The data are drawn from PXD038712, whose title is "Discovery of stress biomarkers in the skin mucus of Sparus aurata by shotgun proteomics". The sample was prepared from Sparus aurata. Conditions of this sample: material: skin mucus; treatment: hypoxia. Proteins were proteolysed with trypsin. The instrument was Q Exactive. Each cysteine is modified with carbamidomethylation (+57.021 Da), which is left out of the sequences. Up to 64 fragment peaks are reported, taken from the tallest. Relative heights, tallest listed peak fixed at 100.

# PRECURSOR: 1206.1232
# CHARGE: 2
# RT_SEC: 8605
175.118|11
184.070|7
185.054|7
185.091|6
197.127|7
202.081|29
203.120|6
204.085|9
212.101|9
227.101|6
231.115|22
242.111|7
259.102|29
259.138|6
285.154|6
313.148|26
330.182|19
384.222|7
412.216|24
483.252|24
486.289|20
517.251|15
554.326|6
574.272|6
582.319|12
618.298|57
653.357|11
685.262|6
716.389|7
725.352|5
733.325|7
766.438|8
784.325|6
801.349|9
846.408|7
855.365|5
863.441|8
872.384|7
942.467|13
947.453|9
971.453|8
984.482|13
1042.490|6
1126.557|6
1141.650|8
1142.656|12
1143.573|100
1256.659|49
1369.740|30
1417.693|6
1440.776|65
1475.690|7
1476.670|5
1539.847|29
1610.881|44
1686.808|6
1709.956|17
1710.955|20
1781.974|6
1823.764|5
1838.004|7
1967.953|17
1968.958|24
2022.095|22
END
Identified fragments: 175.118 [y1], 184.070 [b2-H2O], 185.054 [b2-NH3], 185.091 [internal PS], 197.127 [internal PV], 202.081 [b2], 242.111 [internal PSG], 259.102 [b3], 313.148 [internal PSGA], 412.216 [internal PSGAV], 483.252 [internal PSGAVA], 517.251 [y4], 618.298 [y5], 685.262 [b8-NH3], 733.325 [y6], 784.325 [b9-NH3], 801.349 [b9], 846.408 [y7], 855.365 [b10-NH3], 872.384 [b10], 947.453 [y8], 971.453 [b11], 1042.490 [b12], 1126.557 [y10-NH3], 1143.573 [y10], 1256.659 [y11], 1369.740 [y12], 1440.776 [y13], 1539.847 [y14], 1610.881 [y15], 1709.956 [y16], 1710.955 [y16 iso1], 1838.004 [y18], 2022.095 [y20]
Top hit: NSGMPSGAVAVAILPVTLDTPMNR
Match confidence: near certain, 99%
Molecular formula: C103H175N29O33S2 | Explained intensity: 71% | Backbone bonds with an ion: 17 of 23 | Observed mass: 2410.232 Da | Order not shown by the fragments: N1-S2, P5-S6, G7-A8, P15-V16, P21-N23